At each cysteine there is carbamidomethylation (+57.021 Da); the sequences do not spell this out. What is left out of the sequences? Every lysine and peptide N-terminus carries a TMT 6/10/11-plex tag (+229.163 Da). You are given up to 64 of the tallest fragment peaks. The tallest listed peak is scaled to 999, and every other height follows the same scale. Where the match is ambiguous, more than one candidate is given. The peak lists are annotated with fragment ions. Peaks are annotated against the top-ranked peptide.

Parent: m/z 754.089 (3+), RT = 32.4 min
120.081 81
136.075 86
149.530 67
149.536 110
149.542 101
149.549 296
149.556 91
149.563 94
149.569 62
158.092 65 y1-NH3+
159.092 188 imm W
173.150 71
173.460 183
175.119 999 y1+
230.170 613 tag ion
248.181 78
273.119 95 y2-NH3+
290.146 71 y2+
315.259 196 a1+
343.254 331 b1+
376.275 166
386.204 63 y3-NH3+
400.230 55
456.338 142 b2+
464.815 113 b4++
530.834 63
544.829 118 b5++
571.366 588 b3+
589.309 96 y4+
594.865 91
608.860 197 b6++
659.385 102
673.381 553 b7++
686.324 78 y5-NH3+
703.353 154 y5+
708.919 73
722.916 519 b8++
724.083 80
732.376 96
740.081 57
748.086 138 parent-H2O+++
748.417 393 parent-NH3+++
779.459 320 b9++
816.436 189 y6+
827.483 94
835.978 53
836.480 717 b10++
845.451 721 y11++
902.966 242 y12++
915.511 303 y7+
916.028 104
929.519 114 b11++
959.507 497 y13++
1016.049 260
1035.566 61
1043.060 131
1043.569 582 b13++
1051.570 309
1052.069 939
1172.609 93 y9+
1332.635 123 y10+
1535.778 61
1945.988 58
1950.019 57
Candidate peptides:
1) ILDKCQEVINWLDR (confidence 0.99)
Mods: only the fixed ones; Theoretical neutral mass: 2259.2451 Da; Matched intensity: 69%; Source protein: Heat shock-related 70 kDa protein 2 (HSPA2, P54652); Taxon: Homo sapiens; Precursor neutral mass: 2259.245 Da; Order taken from the database: none

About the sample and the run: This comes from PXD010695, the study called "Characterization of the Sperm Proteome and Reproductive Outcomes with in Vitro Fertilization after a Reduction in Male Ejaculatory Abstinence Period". The sample was taken from Homo sapiens. The sample was digested using trypsin. Spectra were acquired by HCD fragmentation; the instrument was Orbitrap Fusion.